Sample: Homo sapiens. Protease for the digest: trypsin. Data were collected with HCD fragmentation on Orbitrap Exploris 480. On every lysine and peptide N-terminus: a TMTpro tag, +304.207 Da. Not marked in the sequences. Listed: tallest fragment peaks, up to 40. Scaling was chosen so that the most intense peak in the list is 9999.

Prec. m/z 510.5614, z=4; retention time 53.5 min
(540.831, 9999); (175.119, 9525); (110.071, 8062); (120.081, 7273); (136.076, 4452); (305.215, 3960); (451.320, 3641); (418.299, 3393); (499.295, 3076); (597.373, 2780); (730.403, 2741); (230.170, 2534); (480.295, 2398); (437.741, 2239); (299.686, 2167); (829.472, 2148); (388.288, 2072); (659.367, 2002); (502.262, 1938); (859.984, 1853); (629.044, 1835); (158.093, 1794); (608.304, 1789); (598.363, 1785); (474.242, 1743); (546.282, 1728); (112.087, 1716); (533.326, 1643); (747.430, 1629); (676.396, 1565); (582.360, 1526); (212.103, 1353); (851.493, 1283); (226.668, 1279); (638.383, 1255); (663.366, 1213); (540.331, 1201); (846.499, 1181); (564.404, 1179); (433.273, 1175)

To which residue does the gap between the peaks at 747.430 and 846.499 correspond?
That is a gap of 99.069, so it matches valine (V) (residue mass 99.068).

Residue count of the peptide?
Peptide length = 12 residues.

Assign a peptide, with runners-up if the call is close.
LDKDIVALMTRR (99%)

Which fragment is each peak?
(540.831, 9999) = b(4)++; (175.119, 9525) = y(1); (110.071, 8062) = n/a; (120.081, 7273) = n/a; (136.076, 4452) = n/a; (305.215, 3960) = cleaved tag; (451.320, 3641) = n/a; (418.299, 3393) = b(1); (499.295, 3076) = n/a; (597.373, 2780) = b(5)++; (730.403, 2741) = y(6)-NH3; (230.170, 2534) = n/a; (480.295, 2398) = y(8)++; (437.741, 2239) = n/a; (299.686, 2167) = n/a; (829.472, 2148) = y(7)-NH3; (388.288, 2072) = n/a; (659.367, 2002) = y(5)-NH3; (502.262, 1938) = n/a; (859.984, 1853) = n/a; (629.044, 1835) = n/a; (158.093, 1794) = y(1)-NH3; (608.304, 1789) = n/a; (598.363, 1785) = n/a; (474.242, 1743) = n/a; (546.282, 1728) = y(4)-NH3; (112.087, 1716) = R-NH3 immonium; (533.326, 1643) = b(2); (747.430, 1629) = y(6); (676.396, 1565) = y(5); (582.360, 1526) = n/a; (212.103, 1353) = n/a; (851.493, 1283) = n/a; (226.668, 1279) = n/a; (638.383, 1255) = n/a; (663.366, 1213) = internal DKD; (540.331, 1201) = n/a; (846.499, 1181) = y(7); (564.404, 1179) = n/a; (433.273, 1175) = n/a

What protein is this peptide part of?
DNA topoisomerase 2-beta (TOP2B, Q02880), residues 252 to 263.

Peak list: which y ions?
y1, y5, y6, y7 and y8.

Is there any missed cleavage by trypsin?
The sequence shows 2: after K3 and R11.

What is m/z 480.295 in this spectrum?
The signal at m/z 480.295 is annotated y(8)++: the last 8 residues (IVALMTRR), charge 2+.